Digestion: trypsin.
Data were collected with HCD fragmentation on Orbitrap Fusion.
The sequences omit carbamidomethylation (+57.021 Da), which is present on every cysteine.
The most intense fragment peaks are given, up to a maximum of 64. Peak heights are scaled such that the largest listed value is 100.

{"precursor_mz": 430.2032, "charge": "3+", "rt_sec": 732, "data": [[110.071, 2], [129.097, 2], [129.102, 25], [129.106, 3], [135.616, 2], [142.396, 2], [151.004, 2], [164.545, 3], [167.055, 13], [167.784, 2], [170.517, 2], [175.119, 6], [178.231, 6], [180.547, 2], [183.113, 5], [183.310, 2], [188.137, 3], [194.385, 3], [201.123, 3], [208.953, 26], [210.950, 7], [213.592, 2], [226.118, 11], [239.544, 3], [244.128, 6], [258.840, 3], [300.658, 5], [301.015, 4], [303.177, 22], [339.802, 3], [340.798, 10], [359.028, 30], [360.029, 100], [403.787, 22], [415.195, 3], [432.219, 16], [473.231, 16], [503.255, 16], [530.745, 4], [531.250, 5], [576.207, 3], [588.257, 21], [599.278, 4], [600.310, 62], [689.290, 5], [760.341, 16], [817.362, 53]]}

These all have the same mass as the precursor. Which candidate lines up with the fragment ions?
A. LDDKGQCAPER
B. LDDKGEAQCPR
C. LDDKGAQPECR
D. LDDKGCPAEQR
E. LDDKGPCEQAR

Chosen: D (LDDKGCPAEQR). b and y ions with a match: 6 for A, 6 for B, 8 for C, 12 for D and 7 for E.

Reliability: 0.99
Annotation: 175.119 (y1), 303.177 (y2), 432.219 (y3), 503.255 (y4), 600.310 (y5), 300.658 (y5^2), 760.341 (y6), 817.362 (y7), 473.231 (y8^2), 530.745 (y9^2), 588.257 (y10^2), 689.290 (b6), 415.195 (y3-17), 201.123 (a2), 244.128 (internal DK), 531.250 (y9^2 iso1)